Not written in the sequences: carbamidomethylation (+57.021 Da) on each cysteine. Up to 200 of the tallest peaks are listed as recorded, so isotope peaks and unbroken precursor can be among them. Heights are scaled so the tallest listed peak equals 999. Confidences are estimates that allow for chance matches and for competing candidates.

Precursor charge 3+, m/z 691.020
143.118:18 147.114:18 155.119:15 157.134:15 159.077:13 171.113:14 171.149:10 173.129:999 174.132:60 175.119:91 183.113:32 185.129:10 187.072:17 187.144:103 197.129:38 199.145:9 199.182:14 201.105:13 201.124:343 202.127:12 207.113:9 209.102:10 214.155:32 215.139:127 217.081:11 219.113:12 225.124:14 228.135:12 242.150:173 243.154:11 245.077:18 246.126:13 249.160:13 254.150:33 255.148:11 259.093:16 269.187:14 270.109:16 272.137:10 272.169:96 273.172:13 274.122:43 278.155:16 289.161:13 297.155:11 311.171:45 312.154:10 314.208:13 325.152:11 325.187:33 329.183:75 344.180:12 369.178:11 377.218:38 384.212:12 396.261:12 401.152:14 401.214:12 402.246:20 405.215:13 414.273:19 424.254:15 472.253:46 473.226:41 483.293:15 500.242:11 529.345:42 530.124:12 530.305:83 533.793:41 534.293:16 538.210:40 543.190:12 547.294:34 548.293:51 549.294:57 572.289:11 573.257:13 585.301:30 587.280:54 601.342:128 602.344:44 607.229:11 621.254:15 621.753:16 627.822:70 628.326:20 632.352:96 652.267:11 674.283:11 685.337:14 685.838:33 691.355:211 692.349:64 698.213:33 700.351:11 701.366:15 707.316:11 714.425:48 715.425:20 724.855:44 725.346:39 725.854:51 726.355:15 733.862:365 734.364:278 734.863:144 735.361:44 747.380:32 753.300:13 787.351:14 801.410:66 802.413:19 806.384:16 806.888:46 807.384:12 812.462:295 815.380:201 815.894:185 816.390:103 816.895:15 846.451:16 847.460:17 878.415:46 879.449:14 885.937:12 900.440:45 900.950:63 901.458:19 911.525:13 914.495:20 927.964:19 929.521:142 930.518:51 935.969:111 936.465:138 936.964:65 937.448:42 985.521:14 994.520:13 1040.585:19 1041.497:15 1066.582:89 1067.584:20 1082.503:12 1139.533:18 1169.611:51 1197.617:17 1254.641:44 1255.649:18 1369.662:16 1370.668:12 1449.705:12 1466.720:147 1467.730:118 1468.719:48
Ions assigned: [(175.119, "y1 +R"), (289.161, "y2 +N"), (402.246, "y3 +L"), (530.305, "y5 +GA"), (601.342, "y6 +A"), (714.425, "y7 +I"), (929.521, "y9 +NT"), (1066.582, "y10 +H"), (533.793, "y10²⁺"), (1197.617, "y11 +M"), (1254.641, "y12 +G"), (627.822, "y12²⁺"), (1369.662, "y13 +D"), (685.337, "y13²⁺"), (1466.720, "y14 +P"), (733.862, "y14²⁺"), (900.440, "y17²⁺ +GIY"), (935.969, "y18²⁺ +A"), (201.124, "b2 +TV"), (329.183, "b4 +AG"), (272.137, "y2-NH3"), (1449.705, "y14-NH3"), (724.855, "y14-H2O²⁺"), (725.346, "y14-NH3²⁺"), (806.384, "y15-H2O²⁺"), (806.888, "y15-NH3²⁺"), (183.113, "b2-H2O"), (254.150, "b3-H2O"), (311.171, "b4-H2O"), (424.254, "b5-H2O"), (173.129, "a2"), (143.118, "internal VA-CO"), (157.134, "internal IA-CO"), (171.113, "internal VA"), (185.129, "internal IA"), (187.144, "internal TI-CO"), (197.129, "internal TI-H2O"), (215.139, "internal TI"), (228.135, "internal LN"), (242.150, "internal AGI"), (270.109, "internal PDG"), (401.152, "internal PDGM"), (405.215, "internal AGIY"), (538.210, "internal PDGMH"), (174.132, "a2 13C"), (202.127, "b2 13C"), (243.154, "internal AGI 13C"), (534.293, "y10²⁺ 13C"), (602.344, "y6 13C"), (628.326, "y12²⁺ 13C"), (715.425, "y7 13C"), (725.854, "y14-NH3²⁺ 13C"), (726.355, "y14-NH3²⁺ 13C2"), (734.364, "y14²⁺ 13C"), (734.863, "y14²⁺ 13C2"), (735.361, "y14²⁺ 13C3"), (807.384, "y15-NH3²⁺ 13C"), (930.518, "y9 13C"), (936.465, "y18²⁺ 13C"), (936.964, "y18²⁺ 13C2"), (1067.584, "y10 13C"), (1255.649, "y12 13C"), (1370.668, "y13 13C"), (1467.730, "y14 13C")]
Assignment: TVAGIYPDGMHNTIAGALNR
Assignment confidence: very high, 99%
Modified residues: none | Formula: C89H143N27O28S | Matched intensity: 62% | Bonds covered: 15 of 19 | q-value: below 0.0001 | Species: Paracoccus denitrificans

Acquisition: The material is from Paracoccus denitrificans PD1222. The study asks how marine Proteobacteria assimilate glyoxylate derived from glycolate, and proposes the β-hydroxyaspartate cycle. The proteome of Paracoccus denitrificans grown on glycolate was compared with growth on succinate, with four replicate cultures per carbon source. For digestion, trypsin was used. Mass spectrometer: Q Exactive.